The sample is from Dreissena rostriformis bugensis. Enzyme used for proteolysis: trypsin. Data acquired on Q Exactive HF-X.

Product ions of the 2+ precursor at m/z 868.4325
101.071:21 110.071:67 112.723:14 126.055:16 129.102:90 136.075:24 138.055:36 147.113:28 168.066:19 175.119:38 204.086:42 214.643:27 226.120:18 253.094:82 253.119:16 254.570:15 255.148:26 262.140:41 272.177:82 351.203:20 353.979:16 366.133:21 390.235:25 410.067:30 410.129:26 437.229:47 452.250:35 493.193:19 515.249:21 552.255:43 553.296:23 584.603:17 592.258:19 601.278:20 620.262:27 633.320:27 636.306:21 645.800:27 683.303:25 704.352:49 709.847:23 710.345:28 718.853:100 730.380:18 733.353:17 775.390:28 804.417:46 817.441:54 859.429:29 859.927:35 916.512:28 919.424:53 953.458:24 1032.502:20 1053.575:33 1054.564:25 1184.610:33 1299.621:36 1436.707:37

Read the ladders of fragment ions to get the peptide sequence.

The neutral mass calculated from the precursor m/z 868.4325 and charge 2+ is 1734.850 Da.

Stepping through the y ions from the C-terminus, beginning from water plus a proton (19.018):
y1 147.113: +128.095 = K
y2 262.140: +115.027 = D
y3 390.235: +128.095 = K
y5 633.320: +243.085 = possibly D + Q, or E + N, or G + W
y6 704.352: +71.032 = A
y7 817.441: +113.089 = L/I
y8 916.512: +99.071 = V
y9 1053.575: +137.063 = H
y10 1184.610: +131.035 = M
y11 1299.621: +115.011 = D
From the last y ion to the whole peptide (MH+): 436.24 = a gap, not read here

b ladder, starting at 1.007 for a proton, read from the N-terminus:
b? 437.229: +436.222 = a gap, not read here
b? 552.255: +115.026 = D
b? 683.303: +131.048 = M
b? 919.424: +236.121 = possibly H + V
b? 1032.502: +113.078 = L/I

Combined: <436.222>DMHVLA<243.085>KDK. These steps give only the mass of each gap. Any L could be I.

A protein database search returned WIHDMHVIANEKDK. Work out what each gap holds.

436.222: WIH, 436.222 by calculation
243.085: NE, 243.086 by calculation
Total: 1734.851 Da calculated, 1734.850 Da from the precursor.

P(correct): 0.99
Marked peaks: 110.071 (Imm-H); 129.102 (y1-18); 147.113 (y1); 253.094 (int(HD)); 262.140 (y2); 272.177 (a2); 390.235 (y3); 437.229 (b3); 552.255 (b4); 633.320 (y5); 683.303 (b5); 704.352 (y6); 709.847 (y12-18^2+); 710.345 (y12-17^2+); 718.853 (y12^2+); 775.390 (y13^2+); 817.441 (y7); 859.429 (prec-18^2+); 859.927 (prec-17^2+); 916.512 (y8); 919.424 (b7); 1032.502 (b8); 1053.575 (y9); 1184.610 (y10); 1299.621 (y11); 1436.707 (y12)